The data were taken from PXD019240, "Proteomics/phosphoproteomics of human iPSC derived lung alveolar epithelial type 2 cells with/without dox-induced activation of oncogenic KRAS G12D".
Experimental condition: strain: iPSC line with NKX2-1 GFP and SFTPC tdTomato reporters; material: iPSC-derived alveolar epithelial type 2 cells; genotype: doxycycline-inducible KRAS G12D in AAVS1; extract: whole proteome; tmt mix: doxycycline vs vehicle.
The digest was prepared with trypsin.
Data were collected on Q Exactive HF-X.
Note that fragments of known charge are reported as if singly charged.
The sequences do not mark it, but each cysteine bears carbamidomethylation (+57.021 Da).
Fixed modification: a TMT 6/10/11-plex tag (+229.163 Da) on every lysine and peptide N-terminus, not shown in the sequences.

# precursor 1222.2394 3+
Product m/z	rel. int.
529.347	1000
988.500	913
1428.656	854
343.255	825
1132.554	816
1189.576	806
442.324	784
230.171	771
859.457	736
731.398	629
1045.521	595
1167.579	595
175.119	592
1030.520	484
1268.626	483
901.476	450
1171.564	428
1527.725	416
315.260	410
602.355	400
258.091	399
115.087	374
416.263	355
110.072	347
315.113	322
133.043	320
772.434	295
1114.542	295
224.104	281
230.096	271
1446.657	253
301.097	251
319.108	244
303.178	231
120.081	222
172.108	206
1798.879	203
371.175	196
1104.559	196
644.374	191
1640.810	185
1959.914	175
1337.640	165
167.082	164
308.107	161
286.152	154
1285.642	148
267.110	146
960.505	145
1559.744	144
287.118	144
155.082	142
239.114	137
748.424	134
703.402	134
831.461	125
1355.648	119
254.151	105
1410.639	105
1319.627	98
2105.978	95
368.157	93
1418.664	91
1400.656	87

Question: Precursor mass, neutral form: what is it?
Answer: It is 3663.696 Da, since (m/z − 1.00728) × 3 gives that value.

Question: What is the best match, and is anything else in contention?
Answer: IVCEQEGSGPCLFCGTLVCTHEEQDILQR (confidence 99%)

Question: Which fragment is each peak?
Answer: 110.072 imm(H), 120.081 imm(F), 133.043 imm(C(cam)), 155.082 internal-GP, 175.119 y1, 230.096 internal-PC-CO, 230.171 intact tag, 239.114 internal-TH, 258.091 internal-PC, 267.110 internal-HE, 286.152 y2-NH3, 301.097 internal-CGT-H2O, 303.178 y2, 308.107 internal-FC, 315.113 internal-GPC, 315.260 a1, 319.108 internal-CGT, 343.255 b1, 368.157 internal-THE, 371.175 internal-PCL, 416.263 y3, 442.324 b2, 529.347 y4, 602.355 b3, 644.374 y5, 703.402 a4, 731.398 b4, 772.434 y6, 831.461 a5, 859.457 b5, 901.476 y7, 960.505 a6, 988.500 b6, 1030.520 y8, 1045.521 b7, 1104.559 a8, 1114.542 b8-H2O, 1132.554 b8, 1167.579 y9, 1171.564 b9-H2O, 1189.576 b9, 1268.626 y10, 1410.639 y11-H2O, 1418.664 a11, 1428.656 y11, 1446.657 b11, 1527.725 y12, 1559.744 b12, 1640.810 y13, 1798.879 y15, 2105.978 y17